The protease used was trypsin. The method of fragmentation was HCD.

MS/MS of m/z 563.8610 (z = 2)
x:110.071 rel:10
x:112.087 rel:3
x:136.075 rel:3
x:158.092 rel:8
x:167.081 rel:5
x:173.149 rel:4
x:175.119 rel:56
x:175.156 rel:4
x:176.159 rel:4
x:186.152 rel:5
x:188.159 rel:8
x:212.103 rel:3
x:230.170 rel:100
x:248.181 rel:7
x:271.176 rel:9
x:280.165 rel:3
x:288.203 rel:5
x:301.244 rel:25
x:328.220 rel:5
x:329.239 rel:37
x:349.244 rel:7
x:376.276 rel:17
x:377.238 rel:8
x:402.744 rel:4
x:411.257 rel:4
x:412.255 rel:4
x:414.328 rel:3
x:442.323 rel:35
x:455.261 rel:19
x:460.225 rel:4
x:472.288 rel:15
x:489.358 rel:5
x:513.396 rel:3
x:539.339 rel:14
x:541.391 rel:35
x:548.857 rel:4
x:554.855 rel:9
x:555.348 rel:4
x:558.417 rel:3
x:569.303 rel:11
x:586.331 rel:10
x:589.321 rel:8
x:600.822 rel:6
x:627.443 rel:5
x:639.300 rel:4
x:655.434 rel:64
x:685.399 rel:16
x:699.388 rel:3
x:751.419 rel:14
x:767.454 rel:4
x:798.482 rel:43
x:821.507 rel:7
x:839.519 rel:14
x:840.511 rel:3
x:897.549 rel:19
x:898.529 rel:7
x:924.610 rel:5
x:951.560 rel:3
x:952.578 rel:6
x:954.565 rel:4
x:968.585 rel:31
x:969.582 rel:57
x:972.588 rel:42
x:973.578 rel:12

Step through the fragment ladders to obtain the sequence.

Taking the precursor at m/z 563.8610 with its charge of 2+, we get a neutral mass of 1125.707 Da.

y ladder, starting at 19.018 for water plus a proton, read from the C-terminus:
y1 175.119: +156.101 = R
y2 288.203: +113.084 = L/I
y4 472.288: +184.085 = tentatively P + S, order unknown
y5 586.331: +114.043 = N
y6 685.399: +99.068 = V
y7 798.482: +113.083 = L/I
Remainder from the last y ion to MH+: 328.23 = V with the terminal +229.16

The b series goes from the N-terminus, and its starting value is a proton (1.007):
b1 329.239: +328.232 = V with the terminal +229.16
b2 442.323: +113.084 = L/I
b3 541.391: +99.068 = V
b4 655.434: +114.043 = N
b6 839.519: +184.085 = tentatively P + S, order unknown
Spacing between the final b ion and MH+ minus water: 269.19 = tentatively L/I + R, order unknown

These singly charged ions give only part of the sequence: (tmt)-VLVN<gap 184.085>LR. I and L are not distinguished.

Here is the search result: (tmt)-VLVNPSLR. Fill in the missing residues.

PS accounts for the 184.085 gap (calc. 184.085).
The peptide's calculated mass is 1125.707 Da.

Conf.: 99%
Ion assignments:
175.119,y1
288.203,y2
472.288,y4
586.331,y5
685.399,y6
798.482,y7
329.239,b1
442.323,b2
541.391,b3
655.434,b4
839.519,b6
158.092,y1-NH3
271.176,y2-NH3
455.261,y4-NH3
569.303,y5-NH3
821.507,b6-H2O
301.244,a1
414.328,a2
513.396,a3
627.443,a4
554.855,precursor-H2O++
555.348,precursor-NH3++
212.103,internal-NP
112.087,immonium R-NH3
230.170,tag ion